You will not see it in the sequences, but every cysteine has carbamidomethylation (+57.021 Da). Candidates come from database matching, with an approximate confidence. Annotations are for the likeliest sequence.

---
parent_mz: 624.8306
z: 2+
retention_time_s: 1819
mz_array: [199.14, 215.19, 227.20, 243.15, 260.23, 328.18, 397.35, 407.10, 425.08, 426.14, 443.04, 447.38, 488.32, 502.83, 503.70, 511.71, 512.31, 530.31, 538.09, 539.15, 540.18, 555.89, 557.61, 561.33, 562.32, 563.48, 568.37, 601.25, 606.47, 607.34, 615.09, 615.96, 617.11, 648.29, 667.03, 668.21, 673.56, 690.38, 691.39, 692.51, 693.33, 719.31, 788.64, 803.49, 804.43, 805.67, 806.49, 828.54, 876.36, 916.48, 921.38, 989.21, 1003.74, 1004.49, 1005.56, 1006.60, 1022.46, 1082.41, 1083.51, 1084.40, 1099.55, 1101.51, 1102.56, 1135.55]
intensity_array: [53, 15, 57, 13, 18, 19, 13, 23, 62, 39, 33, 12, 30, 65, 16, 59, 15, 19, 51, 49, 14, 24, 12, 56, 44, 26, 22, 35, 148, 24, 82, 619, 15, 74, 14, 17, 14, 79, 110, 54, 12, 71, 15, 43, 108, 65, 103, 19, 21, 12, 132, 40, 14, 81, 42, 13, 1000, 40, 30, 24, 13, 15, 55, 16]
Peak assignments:
a2: 199.14
b2: 227.20
y2: 260.23
b4-18: 425.08
y4: 488.32
y9^2+: 511.71
b5: 530.31
y10^2+: 568.37
b6: 601.25
precursor-18^2+: 615.96
y5: 648.29
y6: 719.31
y7: 806.49
b8: 876.36
y8: 921.38
y9-18: 1004.49
y9-18 13C: 1005.56
y9: 1022.46
b10: 1102.56
Proposed peptide: IITDSACDILK - 99%
Formula: C53H93N13O19S
Mass error: +2.8 ppm
Cleavages seen: 10 of 10
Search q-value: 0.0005

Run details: Organisms in this study: Acetobacterium wieringae and Anaerotignum neopropionicum DSM 3847. Recorded for this sample: strain: Acetobacterium wieringae strain JM + Anaerotignum neopropionicum DSM 3847; material: cell pellet; treatment: carbon monoxide with 20 mM acetate; medium: basal medium with 1 mM formate, 0.1 g/L yeast extract, 20 mM acetate, CO/N2/CO2 (50:30:20) headspace; time: day 15; extract: SDS lysate, in-gel trypsin digest; fraction: gel slice 3. Protein cleavage by trypsin. Setup: LTQ Orbitrap, CID. Fragments were measured at unit resolution, so match them within 0.5 m/z.